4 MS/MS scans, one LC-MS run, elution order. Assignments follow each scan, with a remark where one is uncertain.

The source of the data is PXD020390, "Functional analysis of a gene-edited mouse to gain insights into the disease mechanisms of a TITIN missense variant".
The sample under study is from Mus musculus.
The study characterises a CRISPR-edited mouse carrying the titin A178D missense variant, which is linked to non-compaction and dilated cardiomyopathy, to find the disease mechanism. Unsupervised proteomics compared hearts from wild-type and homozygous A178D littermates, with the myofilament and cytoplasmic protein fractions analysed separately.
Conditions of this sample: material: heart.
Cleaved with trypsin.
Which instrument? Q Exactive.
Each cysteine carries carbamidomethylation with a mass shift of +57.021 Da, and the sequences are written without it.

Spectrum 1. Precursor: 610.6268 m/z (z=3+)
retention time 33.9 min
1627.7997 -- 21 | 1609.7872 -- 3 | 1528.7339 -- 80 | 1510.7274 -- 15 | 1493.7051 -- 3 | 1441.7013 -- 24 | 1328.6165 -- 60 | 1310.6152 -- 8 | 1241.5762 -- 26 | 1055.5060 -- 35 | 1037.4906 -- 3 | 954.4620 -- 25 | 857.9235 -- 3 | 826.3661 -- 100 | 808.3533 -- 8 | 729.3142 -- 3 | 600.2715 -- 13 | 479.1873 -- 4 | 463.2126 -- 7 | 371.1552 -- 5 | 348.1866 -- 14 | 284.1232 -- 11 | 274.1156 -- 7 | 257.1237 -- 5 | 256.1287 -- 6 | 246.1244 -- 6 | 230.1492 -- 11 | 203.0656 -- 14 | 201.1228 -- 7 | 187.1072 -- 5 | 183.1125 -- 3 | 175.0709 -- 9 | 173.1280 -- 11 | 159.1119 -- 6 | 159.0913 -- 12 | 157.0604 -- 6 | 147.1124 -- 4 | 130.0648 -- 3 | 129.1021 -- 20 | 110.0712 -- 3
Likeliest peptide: N(deam)SVSLSWTKPEHDGGSK
Posterior probability: 98%
Other contenders: none
Precursor mass error: -0.3 ppm; Share of listed intensity explained: 96%
Annotation: H immonium 110.0712 | y1-H2O 129.1021 | y1 147.1124 | W immonium 159.0913 | int. SV-CO 159.1119 | int. SL-CO 173.1280 | a2 175.0709 | int. SL-H2O 183.1125 | int. SV 187.1072 | int. SL 201.1228 | b2 203.0656 | int. TK 230.1492 | int. SW-CO 246.1244 | int. SW 274.1156 | b3-H2O 284.1232 | y4 348.1866 | b4-H2O 371.1552 | y5 463.2126 | int. PEHD 479.1873 | y6 600.2715 | y7 729.3142 | y8-H2O 808.3533 | y8 826.3661 | y16^2+ 857.9235 | y9 954.4620 | y10-H2O 1037.4906 | y10 1055.5060 | y11 1241.5762 | y12-H2O 1310.6152 | y12 1328.6165 | y13 1441.7013 | y14-H2O 1510.7274 | y14 1528.7339 | y15-H2O 1609.7872 | y15 1627.7997

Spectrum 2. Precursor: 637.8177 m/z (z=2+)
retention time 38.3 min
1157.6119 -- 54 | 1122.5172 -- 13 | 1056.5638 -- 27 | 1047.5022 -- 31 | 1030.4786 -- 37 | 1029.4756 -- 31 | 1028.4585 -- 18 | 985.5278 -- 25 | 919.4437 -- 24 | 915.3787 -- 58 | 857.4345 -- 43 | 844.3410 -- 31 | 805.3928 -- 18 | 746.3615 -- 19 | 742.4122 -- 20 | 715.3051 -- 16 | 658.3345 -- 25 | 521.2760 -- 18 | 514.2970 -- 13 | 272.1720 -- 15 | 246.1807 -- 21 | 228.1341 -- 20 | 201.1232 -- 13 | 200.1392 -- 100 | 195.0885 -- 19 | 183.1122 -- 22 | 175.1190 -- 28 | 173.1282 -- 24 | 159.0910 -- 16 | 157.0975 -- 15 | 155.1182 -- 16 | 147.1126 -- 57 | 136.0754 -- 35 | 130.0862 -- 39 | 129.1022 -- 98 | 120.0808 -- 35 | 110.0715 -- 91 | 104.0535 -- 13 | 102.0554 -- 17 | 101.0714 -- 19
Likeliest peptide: NIQNFHTSWK
Posterior probability: 99%
Other contenders: none
Precursor mass error: +0.4 ppm; Share of listed intensity explained: 53%
Annotation: Q immonium 101.0714 | H immonium 110.0715 | F immonium 120.0808 | y1-H2O 129.1022 | y1-NH3 130.0862 | y1 147.1126 | W immonium 159.0910 | a2 200.1392 | b2 228.1341 | y4 521.2760 | y5 658.3345 | y6 805.3928 | y7 919.4437 | y8-H2O 1029.4756 | y8-NH3 1030.4786 | y8 1047.5022

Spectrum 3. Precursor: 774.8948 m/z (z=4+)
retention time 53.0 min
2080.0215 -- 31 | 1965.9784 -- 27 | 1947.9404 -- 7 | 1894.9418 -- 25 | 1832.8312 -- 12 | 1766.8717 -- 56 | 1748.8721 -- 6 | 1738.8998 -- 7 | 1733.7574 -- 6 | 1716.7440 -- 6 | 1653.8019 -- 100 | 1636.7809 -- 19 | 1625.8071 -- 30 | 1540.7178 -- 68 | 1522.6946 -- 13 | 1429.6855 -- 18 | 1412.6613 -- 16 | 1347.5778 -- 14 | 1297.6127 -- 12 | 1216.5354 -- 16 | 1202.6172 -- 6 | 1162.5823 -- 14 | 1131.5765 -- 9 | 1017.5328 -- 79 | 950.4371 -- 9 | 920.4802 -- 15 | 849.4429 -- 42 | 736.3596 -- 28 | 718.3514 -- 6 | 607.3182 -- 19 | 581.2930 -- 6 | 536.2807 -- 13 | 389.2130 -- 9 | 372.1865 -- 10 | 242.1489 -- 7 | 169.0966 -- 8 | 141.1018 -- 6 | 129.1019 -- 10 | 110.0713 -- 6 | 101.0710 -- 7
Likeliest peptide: KENPNAN(deam)KGTLEDQIIQANPALEAFGNAK
Posterior probability: 40%
Other contenders: KENPN(deam)ANKGTLEDQIIQANPALEAFGNAK (confidence 40%); KEN(deam)PNANKGTLEDQIIQANPALEAFGNAK (confidence 15%)
The fragments leave the site open.
Annotation (best match): Q immonium 101.0710 | y1-H2O 129.1019 | int. PA-CO 141.1018 | int. PA 169.0966 | int. QI 242.1489 | b3 372.1865 | y4 389.2130 | y5 536.2807 | y6 607.3182 | y7-H2O 718.3514 | y7 736.3596 | y8 849.4429 | y9 920.4802 | y10 1017.5328 | y11 1131.5765 | y12 1202.6172 | b13 1412.6613 | b14-H2O 1522.6946 | b14 1540.7178 | a15 1625.8071 | b15-NH3 1636.7809 | b15 1653.8019 | a16 1738.8998 | b16-H2O 1748.8721 | b16 1766.8717 | b17 1894.9418 | b18 1965.9784 | b19 2080.0215

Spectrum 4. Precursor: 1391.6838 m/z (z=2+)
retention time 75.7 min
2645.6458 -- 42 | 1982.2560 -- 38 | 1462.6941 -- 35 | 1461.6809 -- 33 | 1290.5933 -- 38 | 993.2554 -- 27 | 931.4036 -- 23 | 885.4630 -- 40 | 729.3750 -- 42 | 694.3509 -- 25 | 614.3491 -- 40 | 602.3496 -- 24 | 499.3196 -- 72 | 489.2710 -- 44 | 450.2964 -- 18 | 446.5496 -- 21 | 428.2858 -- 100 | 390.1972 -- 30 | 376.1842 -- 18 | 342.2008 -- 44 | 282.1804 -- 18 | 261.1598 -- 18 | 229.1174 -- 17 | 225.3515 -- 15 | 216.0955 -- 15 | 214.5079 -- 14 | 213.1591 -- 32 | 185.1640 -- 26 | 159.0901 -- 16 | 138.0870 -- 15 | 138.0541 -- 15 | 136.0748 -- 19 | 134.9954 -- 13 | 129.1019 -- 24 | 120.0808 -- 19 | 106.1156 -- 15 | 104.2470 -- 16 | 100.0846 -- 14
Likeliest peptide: IVEFLQSFDEITAMTGDGVN(deam)DAPALK
Posterior probability: 90%
Other contenders: none
Precursor mass error: +4.0 ppm; Share of listed intensity explained: 61%
Annotation: F immonium 120.0808 | y1-H2O 129.1019 | a2 185.1640 | b2 213.1591 | int. QS 216.0955 | int. VE 229.1174 | int. FL 261.1598 | int. PAL 282.1804 | b3 342.2008 | int. VEF 376.1842 | y4 428.2858 | b4 489.2710 | y5 499.3196 | b5 602.3496 | y6 614.3491 | y7 729.3750 | y9 885.4630 | y15 1461.6809 | y15 isotope 1462.6941